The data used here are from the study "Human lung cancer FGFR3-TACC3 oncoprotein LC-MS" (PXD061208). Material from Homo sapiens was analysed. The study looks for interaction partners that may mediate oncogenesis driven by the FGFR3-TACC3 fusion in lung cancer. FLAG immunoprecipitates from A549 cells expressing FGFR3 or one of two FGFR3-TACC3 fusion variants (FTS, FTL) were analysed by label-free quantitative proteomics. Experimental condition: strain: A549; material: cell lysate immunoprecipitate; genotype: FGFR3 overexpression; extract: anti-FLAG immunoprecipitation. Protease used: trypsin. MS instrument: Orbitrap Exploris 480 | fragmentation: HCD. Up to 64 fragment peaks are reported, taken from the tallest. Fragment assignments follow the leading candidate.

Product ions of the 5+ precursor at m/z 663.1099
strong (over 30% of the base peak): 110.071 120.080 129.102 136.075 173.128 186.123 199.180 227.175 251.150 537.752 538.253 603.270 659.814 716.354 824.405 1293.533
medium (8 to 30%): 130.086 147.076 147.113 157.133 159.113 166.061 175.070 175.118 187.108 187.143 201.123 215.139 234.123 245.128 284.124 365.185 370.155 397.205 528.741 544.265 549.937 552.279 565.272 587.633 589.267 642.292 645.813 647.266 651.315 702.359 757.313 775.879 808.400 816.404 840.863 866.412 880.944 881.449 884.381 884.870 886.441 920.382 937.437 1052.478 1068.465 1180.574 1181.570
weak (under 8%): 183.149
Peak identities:
  110.07 H immonium
  120.08 F immonium
  129.10 y1-H2O
  130.09 y1-NH3
  136.08 Y immonium
  147.08 internal SS-CO
  147.11 y1
  159.11 internal SV-CO
  173.13 internal LS-CO
  175.07 internal SS
  186.12 internal GK
  187.11 internal SV
  199.18 internal LI-CO
  201.12 internal LS
  227.18 internal LI
  245.13 internal PF
  251.15 b2
  365.19 y3
  370.16 y6-H2O 2+
  528.74 b10-H2O 2+
  537.75 b10 2+
  538.25 b10 2+ isotope
  552.28 b5
  603.27 b11 2+
  642.29 y5
  659.81 b12 2+
  716.35 b13 2+
  757.31 y6
  808.40 b8
  840.86 y14 2+
  884.38 y15 2+
  920.38 y7
  937.44 b9
  1293.53 y10
Match: IHSVDQGAEHMLILSSDGKPFEYDNYSMK
Chance of being right: 99%
Lower-ranked matches: none
Monoisotopic mass: 3310.5275 Da; Error: -4.3 ppm; Intensity explained: 69%; Cleavages seen: 16 of 28; Protein: E3 ISG15--protein ligase HERC5 (HERC5, Q9UII4)